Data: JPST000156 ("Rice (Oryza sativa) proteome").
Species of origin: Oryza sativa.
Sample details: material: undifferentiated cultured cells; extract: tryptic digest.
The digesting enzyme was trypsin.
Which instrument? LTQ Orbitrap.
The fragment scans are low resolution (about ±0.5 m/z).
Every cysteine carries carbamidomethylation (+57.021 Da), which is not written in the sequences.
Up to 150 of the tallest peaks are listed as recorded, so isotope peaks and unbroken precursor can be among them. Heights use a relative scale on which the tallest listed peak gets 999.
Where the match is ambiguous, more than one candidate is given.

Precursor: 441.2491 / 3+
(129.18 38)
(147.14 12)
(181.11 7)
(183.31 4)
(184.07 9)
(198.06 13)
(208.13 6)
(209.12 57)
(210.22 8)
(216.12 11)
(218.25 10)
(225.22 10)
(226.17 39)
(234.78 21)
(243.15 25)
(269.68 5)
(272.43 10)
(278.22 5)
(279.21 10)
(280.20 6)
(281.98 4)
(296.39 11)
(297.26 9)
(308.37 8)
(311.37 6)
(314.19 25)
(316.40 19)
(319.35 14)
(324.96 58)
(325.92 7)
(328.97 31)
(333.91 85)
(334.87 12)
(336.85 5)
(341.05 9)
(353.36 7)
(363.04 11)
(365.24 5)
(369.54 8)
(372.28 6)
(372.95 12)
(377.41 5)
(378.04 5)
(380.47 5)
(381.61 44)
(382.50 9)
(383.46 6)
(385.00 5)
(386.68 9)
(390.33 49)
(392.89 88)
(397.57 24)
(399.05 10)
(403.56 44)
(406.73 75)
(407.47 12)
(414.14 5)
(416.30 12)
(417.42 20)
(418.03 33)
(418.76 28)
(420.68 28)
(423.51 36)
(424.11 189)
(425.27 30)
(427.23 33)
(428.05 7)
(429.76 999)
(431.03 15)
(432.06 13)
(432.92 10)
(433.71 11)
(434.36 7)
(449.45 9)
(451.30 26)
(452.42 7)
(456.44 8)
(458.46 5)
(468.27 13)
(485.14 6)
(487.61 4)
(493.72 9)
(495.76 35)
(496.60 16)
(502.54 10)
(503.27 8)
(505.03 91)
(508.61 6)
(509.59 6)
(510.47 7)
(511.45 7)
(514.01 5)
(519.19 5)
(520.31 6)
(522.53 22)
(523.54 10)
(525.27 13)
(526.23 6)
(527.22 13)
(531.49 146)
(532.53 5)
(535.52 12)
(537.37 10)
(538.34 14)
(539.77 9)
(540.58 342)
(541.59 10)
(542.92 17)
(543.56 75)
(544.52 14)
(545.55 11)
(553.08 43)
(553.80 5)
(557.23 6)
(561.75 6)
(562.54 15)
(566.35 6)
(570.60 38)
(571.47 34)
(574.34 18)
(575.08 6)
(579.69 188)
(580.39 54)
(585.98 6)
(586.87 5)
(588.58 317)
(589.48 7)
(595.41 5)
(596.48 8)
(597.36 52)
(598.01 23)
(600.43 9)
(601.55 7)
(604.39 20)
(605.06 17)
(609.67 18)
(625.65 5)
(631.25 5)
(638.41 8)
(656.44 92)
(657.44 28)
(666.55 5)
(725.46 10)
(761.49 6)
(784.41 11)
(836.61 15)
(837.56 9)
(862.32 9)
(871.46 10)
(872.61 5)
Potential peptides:
1. NKAHSKLSHTAK - near certain
Modified residues: none
Calculated mass: 1320.7262 Da
Error: -0.6 ppm
Bonds covered: 7 of 11
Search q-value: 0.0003
Neutral mass: 1320.725 Da
Peak identities:
656.44 → y6
328.97 → y6++
505.03 → y9++
540.58 → y10++
243.15 → b2
314.19 → b3
451.30 → b4
333.91 → b6++
390.33 → b7++
553.08 → b10++
588.58 → b11++
129.18 → y1-H2O
531.49 → y10-H2O++
392.89 → y7++ or b11+++
579.69 → b11-H2O++ or b11-NH3++
452.42 → b4 iso1
657.44 → y6 iso1